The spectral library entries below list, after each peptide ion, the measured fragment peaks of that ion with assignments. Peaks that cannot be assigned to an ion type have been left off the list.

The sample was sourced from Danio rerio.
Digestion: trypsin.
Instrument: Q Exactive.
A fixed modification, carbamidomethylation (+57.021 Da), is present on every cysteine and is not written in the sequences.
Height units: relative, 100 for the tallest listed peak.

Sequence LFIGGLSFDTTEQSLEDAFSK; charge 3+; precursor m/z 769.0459
• 173.128: 17 = internal LS-CO
• 185.092: 6 = internal TT-H2O
• 187.072: 4 = internal DA
• 201.124: 8 = internal LS
• 203.102: 6 = internal TT
• 207.112: 8 = internal SF-CO
• 213.087: 6 = internal TE-H2O
• 216.135: 5 = y2-H2O
• 228.135: 20 = internal IGG
• 231.098: 10 = internal TE
• 233.165: 100 = a2
• 234.145: 41 = y2
• 235.108: 6 = internal SF
• 240.098: 6 = internal EQ-H2O
• 243.134: 4 = internal LE
• 245.077: 4 = internal ED
• 258.107: 5 = internal EQ
• 261.160: 92 = b2
• 316.114: 5 = internal EDA
• 350.135: 6 = internal SFD
• 375.201: 6 = internal FIGG
• 381.213: 29 = y3
• 434.239: 6 = y4-H2O
• 452.248: 29 = y4
• 488.288: 7 = b5
• 567.274: 31 = y5
• 678.303: 8 = y6-H2O
• 696.321: 42 = y6
• 809.409: 30 = y7
• 896.431: 49 = y8
• 1007.466: 18 = y9-NH3
• 1024.489: 10 = y9
• 1153.537: 9 = y10
Est. probability: 99%

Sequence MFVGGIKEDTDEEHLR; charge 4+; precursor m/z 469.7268
• 175.118: 100 = y1
• 213.135: 13 = y3++
• 251.122: 92 = a2
• 279.116: 24 = b2
• 288.202: 62 = y2
• 425.258: 48 = y3
• 554.303: 30 = y4
• 636.295: 29 = y10++
• 683.345: 44 = y5
• 721.349: 11 = y12++
• 798.370: 13 = y6
• 899.419: 14 = y7
• 1014.450: 34 = y8
• 1143.495: 39 = y9
Est. probability: 99%